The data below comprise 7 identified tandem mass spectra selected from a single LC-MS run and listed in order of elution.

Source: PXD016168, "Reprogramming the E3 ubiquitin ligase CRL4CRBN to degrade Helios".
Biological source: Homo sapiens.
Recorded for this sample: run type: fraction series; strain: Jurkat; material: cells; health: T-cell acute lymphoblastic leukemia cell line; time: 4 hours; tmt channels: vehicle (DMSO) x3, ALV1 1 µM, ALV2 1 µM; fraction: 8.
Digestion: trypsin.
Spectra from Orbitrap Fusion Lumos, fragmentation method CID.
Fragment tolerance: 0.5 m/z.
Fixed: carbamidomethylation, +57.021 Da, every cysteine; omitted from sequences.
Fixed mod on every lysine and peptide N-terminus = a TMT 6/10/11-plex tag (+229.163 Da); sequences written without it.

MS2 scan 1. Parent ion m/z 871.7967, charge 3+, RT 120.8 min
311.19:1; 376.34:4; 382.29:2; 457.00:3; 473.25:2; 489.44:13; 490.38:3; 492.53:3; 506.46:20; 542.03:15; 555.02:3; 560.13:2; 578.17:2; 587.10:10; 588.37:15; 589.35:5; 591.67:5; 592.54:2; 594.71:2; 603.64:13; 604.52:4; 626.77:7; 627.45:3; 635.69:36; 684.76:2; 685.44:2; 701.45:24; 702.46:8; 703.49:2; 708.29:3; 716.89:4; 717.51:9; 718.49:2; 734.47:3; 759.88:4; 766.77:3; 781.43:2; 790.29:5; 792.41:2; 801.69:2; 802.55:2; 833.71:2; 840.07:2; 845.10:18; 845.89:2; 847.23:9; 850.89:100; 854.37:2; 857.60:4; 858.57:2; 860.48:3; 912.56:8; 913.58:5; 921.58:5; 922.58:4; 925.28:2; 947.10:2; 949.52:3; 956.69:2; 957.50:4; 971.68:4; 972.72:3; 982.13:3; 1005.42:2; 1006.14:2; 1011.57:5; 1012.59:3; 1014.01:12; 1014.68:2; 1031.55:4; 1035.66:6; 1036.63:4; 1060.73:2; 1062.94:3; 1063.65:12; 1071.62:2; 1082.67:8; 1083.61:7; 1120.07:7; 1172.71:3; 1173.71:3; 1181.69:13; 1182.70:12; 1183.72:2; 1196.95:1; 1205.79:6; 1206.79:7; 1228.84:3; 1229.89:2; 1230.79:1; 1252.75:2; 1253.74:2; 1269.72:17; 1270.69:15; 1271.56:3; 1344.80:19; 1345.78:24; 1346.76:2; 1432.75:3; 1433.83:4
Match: NEDIPNVAVYPHNGM[Oxidation]IDLK
Estimated confidence: secure, 99%
Next best: nothing close
Ions assigned: y1 = 376.34; y2 = 489.44; y2 13C = 490.38; b7(2+) = 506.46; b8(2+) = 542.03; y8(2+) = 587.10; b3 = 588.37; b3 13C = 589.35; y9(2+) = 635.69; b4 = 701.45; b4 13C = 702.46; y4 = 717.51; y4 13C = 718.49; b13(2+) = 847.23; b6 = 912.56; b6 13C = 913.58; y6 = 921.58; y6 13C = 922.58; b7 = 1011.57; b7 13C = 1012.59; y16(2+) = 1014.01; y7 = 1035.66; y7 13C = 1036.63; b8 = 1082.67; y8 = 1172.71; y8 13C = 1173.71; b9 = 1181.69; b9 13C = 1182.70; y9-NH3 = 1252.75; y9-NH3 13C = 1253.74; y9 = 1269.72; y9 13C = 1270.69; b10 = 1344.80; y10 = 1432.75

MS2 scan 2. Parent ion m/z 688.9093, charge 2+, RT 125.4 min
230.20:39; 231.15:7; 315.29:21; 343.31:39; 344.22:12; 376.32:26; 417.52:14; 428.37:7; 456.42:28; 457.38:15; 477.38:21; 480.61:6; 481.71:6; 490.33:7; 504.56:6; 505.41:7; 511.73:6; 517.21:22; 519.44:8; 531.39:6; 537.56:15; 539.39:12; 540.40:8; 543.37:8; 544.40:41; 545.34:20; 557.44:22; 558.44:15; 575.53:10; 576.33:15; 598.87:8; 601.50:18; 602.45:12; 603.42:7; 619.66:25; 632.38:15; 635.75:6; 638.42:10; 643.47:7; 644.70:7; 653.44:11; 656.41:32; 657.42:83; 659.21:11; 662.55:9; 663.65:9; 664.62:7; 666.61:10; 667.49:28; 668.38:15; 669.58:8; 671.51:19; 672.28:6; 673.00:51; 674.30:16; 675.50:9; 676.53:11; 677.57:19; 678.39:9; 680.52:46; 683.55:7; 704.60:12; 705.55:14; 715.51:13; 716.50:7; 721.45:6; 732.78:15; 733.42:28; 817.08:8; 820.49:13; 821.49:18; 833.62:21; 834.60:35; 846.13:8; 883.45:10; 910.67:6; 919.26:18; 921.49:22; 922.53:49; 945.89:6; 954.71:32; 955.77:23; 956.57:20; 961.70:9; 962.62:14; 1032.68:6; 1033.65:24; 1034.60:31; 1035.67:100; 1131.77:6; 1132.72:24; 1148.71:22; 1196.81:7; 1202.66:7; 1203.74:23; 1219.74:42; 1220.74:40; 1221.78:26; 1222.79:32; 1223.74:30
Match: ILTFEQAVAR
Estimated confidence: secure, 99%
Next best: nothing close
Ions assigned: a1 = 315.29; b1 = 343.31; a2 = 428.37; b2 = 456.42; b3-H2O = 539.39; y5 = 544.40; y5 13C = 545.34; b3 = 557.44; y6-NH3 = 656.41; a4 = 676.53; b4 = 704.60; y7 = 820.49; b5 = 833.62; y8 = 921.49; b6 = 961.70; b7 = 1032.68; y9 = 1034.60; b8 = 1131.77; b9 = 1202.66

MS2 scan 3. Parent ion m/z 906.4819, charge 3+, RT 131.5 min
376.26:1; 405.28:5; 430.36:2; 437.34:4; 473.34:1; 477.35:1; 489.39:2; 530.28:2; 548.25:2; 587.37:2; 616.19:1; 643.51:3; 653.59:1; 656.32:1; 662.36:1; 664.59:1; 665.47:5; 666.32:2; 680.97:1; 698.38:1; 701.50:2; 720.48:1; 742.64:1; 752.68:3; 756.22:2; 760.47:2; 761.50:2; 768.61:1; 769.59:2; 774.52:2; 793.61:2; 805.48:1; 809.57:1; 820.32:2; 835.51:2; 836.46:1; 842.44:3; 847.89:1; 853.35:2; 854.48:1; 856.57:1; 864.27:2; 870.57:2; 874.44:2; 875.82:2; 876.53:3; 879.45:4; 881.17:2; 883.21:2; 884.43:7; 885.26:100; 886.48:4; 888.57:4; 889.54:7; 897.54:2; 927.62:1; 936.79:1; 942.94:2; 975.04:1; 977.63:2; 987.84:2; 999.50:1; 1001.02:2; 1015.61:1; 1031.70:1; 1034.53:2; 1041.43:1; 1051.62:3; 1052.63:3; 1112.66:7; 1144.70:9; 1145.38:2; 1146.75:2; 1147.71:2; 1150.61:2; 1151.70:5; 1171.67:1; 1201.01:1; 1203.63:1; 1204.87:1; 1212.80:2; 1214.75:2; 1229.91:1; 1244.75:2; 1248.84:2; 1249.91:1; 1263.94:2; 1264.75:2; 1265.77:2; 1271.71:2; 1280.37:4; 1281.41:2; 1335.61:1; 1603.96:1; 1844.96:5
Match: SLPELSASAELCIEDRPM[Oxidation]PK
Estimated confidence: probable, 90%
Next best: nothing close
Ions assigned: b2 = 430.36; y5(2+) = 437.34; y10(2+) = 752.68; b16(2+) = 1001.02; y18(2+) = 1144.70; y8-H2O = 1212.80; b15 = 1844.96

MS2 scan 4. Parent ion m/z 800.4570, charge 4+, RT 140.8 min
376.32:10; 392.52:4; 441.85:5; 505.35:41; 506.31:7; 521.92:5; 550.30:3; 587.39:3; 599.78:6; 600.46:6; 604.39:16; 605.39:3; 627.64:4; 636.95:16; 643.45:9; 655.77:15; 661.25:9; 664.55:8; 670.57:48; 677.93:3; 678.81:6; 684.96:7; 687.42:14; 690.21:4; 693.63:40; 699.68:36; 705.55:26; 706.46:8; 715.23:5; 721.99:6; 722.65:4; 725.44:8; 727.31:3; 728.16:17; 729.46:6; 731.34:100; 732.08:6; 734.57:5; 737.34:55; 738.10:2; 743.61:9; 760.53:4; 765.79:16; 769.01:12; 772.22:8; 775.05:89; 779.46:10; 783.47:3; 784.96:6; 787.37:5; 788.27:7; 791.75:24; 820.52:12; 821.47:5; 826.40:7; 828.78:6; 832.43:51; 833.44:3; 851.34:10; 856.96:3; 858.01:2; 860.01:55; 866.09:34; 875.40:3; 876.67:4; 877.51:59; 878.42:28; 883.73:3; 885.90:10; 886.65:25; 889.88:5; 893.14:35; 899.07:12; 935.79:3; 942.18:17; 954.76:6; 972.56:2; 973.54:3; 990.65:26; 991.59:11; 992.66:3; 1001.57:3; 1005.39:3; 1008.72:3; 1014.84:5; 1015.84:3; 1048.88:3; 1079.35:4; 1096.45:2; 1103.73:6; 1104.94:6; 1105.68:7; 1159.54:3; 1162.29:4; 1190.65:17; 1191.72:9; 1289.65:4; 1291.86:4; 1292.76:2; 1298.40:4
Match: KPVVCGVSSLGIDHTSLLGDTVEK
Estimated confidence: secure, 99%
Next best: nothing close
Ions assigned: y1 = 376.32; y2 = 505.35; y2 13C = 506.31; y3 = 604.39; y3 13C = 605.39; b14(3+) = 636.95; b8(2+) = 643.45; b15(3+) = 670.57; b16(3+) = 699.68; y4 = 705.55; y4 13C = 706.46; b17(3+) = 737.34; b10(2+) = 743.61; b11(2+) or y12(2+) = 772.22; b18(3+) = 775.05; y5 = 820.52; y5 13C = 821.47; b20(3+) = 832.43; b21(3+) = 866.09; y6 = 877.51; y6 13C = 878.42; b13(2+) = 885.90; b22(3+) = 899.07; b23(3+) = 942.18; y7-H2O = 972.56; y7-NH3 = 973.54; y7 = 990.65; y7 13C = 991.59; y8 = 1103.73; y9 or b19(2+) = 1190.65; y10 = 1291.86; y10 13C = 1292.76

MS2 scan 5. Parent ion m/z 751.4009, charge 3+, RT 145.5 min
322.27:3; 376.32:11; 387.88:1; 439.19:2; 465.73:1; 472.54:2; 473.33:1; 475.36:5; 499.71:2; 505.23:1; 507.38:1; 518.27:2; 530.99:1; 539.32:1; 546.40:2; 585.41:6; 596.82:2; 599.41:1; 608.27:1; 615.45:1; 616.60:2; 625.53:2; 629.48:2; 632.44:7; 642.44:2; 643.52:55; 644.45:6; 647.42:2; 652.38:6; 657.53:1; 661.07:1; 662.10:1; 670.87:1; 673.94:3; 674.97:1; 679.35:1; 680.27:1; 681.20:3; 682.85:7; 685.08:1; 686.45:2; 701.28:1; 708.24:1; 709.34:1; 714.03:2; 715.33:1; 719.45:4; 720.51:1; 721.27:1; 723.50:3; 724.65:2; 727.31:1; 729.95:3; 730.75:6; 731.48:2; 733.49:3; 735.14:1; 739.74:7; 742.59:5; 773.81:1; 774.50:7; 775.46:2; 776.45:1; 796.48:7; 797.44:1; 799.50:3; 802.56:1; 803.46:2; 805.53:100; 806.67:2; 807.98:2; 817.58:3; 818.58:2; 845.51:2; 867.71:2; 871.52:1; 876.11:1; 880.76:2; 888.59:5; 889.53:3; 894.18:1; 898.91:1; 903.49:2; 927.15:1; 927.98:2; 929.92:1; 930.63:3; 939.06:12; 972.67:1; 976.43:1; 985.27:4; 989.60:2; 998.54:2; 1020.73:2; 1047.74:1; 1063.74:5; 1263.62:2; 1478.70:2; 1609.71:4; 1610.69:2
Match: GQAVTLMM[Oxidation]DATNMPAVK
Estimated confidence: probable, 95%
Next best: nothing close
Ions assigned: y4(2+) = 322.27; y1 = 376.32; y2 = 475.36; y3 = 546.40; b4 = 585.41; b9(2+) = 596.82; b10(2+) = 632.44; y4 = 643.52; y4 13C = 644.45; b11-H2O(2+) = 673.94; b11(2+) = 682.85; b5 = 686.45; y5 = 774.50; y5 13C = 775.46; b13-H2O(2+) = 796.48; b6 = 799.50; b13(2+) = 805.53; y6 = 888.59; b7 = 930.63; b16(2+) = 939.06; b13 = 1609.71; b13 13C = 1610.69

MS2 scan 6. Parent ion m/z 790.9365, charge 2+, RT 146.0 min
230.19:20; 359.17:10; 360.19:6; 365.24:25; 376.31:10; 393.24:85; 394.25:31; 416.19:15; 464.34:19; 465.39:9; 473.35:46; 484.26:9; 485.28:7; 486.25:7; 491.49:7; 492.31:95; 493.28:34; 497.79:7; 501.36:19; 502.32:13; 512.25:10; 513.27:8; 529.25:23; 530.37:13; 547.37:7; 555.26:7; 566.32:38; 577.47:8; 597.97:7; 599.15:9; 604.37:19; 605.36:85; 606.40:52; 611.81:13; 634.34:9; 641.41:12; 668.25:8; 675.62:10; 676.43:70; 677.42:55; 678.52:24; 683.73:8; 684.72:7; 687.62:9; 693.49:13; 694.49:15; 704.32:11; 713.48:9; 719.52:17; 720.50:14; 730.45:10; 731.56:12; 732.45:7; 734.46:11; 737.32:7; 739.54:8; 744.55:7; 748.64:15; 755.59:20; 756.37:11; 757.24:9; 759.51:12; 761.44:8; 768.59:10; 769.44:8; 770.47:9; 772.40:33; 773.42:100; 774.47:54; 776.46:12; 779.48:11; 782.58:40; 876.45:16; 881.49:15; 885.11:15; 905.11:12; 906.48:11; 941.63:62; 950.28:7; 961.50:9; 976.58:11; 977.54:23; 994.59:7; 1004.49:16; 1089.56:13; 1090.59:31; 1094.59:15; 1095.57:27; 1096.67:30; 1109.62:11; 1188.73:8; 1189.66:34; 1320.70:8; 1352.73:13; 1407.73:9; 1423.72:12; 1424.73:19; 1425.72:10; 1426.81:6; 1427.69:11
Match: YVLADPFNGISR
Estimated confidence: probable, 90%
Next best: nothing close
Ions assigned: a1 = 365.24; b1 = 393.24; b1 13C = 394.25; a2 = 464.34; b2 = 492.31; b2 13C = 493.28; y5-NH3 = 529.25; a3 = 577.47; b3 = 605.36; b4 = 676.43; y6 = 693.49; b5-H2O = 773.42; b5-H2O 13C = 774.47; y9 = 976.58; y10 = 1089.56; b9-NH3 = 1189.66

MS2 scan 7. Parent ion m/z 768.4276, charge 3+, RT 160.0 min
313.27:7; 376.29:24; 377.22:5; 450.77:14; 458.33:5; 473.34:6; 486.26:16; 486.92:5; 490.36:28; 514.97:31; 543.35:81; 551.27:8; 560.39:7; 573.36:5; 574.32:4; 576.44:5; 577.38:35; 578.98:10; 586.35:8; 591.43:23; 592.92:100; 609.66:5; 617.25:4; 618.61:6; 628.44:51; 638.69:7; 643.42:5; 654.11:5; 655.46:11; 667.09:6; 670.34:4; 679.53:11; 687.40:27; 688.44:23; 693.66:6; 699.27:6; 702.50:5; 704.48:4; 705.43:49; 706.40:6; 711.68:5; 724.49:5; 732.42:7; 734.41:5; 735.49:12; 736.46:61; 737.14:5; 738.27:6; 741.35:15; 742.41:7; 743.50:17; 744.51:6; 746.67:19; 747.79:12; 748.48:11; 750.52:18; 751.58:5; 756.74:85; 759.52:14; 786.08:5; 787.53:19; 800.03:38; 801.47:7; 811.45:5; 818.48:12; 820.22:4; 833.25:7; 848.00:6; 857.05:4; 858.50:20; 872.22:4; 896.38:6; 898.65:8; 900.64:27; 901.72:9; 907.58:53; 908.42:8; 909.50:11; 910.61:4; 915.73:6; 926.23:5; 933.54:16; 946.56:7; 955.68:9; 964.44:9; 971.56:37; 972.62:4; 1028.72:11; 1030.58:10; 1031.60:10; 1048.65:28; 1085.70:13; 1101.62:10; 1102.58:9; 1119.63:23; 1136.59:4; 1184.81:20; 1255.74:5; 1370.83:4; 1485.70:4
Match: M[Oxidation]SLPLLAGGVADDINTNK
Estimated confidence: secure, 99%
Next best: nothing close
Ions assigned: y1 = 376.29; y2-NH3 = 473.34; y2 = 490.36; b8(2+) = 514.97; b9(2+) = 543.35; b3 = 577.38; y3 = 591.43; b10(2+) = 592.92; b11(2+) = 628.44; y11(2+) = 667.09; y4-H2O = 687.40; y12(2+) = 702.50; y4 = 705.43; y4 13C = 706.40; b13-H2O(2+) = 734.41; b13(2+) = 743.50; b5 = 787.53; b14(2+) = 800.03; y5 = 818.48; b15-H2O(2+) = 848.00; b15(2+) = 857.05; b6 = 900.64; b6 13C = 901.72; b16(2+) = 907.58; y6 = 933.54; y17(2+) or b17(2+) = 964.44; b7 = 971.56; b7 13C = 972.62; b8 = 1028.72; y7-H2O = 1030.58; y7 = 1048.65; b9 = 1085.70; y8-H2O = 1101.62; y8 = 1119.63; b10 = 1184.81; b11 = 1255.74; b12 = 1370.83